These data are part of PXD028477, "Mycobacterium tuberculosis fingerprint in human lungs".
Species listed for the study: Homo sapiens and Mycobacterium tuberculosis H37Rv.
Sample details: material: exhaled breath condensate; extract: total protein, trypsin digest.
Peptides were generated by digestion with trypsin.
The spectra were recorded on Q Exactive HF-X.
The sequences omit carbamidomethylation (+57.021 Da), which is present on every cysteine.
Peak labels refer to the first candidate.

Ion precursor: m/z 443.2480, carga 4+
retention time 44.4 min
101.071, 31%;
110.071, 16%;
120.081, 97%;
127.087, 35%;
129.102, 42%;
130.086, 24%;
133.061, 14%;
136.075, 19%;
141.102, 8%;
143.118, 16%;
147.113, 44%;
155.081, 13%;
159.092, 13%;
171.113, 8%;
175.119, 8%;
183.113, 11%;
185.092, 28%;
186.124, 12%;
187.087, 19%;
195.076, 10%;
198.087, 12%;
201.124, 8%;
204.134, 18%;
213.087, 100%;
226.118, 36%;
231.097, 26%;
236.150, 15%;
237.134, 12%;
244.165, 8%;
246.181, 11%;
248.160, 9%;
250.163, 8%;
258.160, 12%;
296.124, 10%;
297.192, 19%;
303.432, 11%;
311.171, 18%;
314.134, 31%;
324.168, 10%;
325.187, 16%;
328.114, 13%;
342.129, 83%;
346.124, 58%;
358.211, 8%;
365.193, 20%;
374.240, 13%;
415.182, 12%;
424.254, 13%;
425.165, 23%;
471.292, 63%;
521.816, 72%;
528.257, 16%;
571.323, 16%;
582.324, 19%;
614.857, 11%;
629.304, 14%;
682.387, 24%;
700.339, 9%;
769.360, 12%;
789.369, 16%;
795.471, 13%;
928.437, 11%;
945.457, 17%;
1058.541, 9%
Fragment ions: 147.11 is y1; 246.18 is y2; 374.24 is y4; 471.29 is y5; 236.15 is y5^2; 237.13 is b2; 365.19 is b3; 528.26 is b4; 789.37 is b6; 945.46 is b8; 1058.54 is b9; 129.10 is y1-H2O; 130.09 is y1-NH3; 582.32 is y6-NH3; 928.44 is b8-NH3; 226.12 is internal PGA; 325.19 is internal PGAV; 101.07 is Imm-Q; 110.07 is Imm-H; 120.08 is Imm-F; 136.08 is Imm-Y
Sequence: VHQYFNVGLIQPGAVK - confident
Cleavages seen: 10 of 15 | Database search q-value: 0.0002 | From protein: Complement C3 (C3, Q2UVX4) | Residues: 1461-1476 | Species: Bos taurus